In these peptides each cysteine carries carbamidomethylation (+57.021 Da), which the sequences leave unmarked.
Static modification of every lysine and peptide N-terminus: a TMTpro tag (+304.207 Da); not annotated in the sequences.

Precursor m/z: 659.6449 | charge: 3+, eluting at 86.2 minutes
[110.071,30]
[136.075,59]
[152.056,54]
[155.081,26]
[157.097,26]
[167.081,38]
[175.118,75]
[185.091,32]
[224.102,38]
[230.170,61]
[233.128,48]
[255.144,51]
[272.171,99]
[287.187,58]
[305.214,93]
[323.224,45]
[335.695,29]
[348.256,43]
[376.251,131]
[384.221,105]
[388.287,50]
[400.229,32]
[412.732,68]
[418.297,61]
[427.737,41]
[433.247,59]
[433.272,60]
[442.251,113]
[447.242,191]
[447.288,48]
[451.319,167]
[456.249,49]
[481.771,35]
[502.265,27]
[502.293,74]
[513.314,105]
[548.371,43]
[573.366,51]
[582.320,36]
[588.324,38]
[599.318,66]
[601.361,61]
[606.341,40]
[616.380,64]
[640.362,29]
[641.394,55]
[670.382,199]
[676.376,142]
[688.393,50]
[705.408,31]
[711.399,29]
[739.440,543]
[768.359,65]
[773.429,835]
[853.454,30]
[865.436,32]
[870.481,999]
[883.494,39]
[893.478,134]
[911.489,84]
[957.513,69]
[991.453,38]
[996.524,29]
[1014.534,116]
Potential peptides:
#1 AGS[Phospho]VS[Phospho]PGSPPYLQPR - fairly high
Modifications: phosphorylation on S3 and phosphorylation on S5; Theoretical neutral mass: 1975.9130 Da; Mass error: -0.1 ppm; Cleavages seen: 11 of 14; Protein: Tensin-2 (Tns2, Q8CGB6); Residues: 828-842
Marked peaks: 175.118: y_1, 272.171: y_2, 400.229: y_3, 513.314: y_4, 676.376: y_5, 773.429: y_6, 870.481: y_7, 957.513: y_8, 1014.534: y_9, 376.251: b_1, 433.272: b_2, 255.144: y_2-NH3, 853.454: y_7-NH3, 996.524: y_9-H2O, 502.293: b_3-H3PO4, 601.361: b_4-H3PO4, 768.359: b_5-H3PO4, 348.256: a_1, 155.081: int PG, 157.097: int SP-CO, 167.081: int SP-H2O, 185.091: int SP, 502.265: int PYLQ, 599.318: int PPYLQ, 136.075: Imm-Y, 305.214: cleaved tag

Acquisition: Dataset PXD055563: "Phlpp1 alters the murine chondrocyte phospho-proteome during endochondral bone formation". Source organism: Mus musculus. The sample: material: chondrocytes; extract: phosphopeptide enriched (Fe-NTA); fraction: 01. Digested with trypsin. For these measurements the instrument was Orbitrap Fusion Lumos.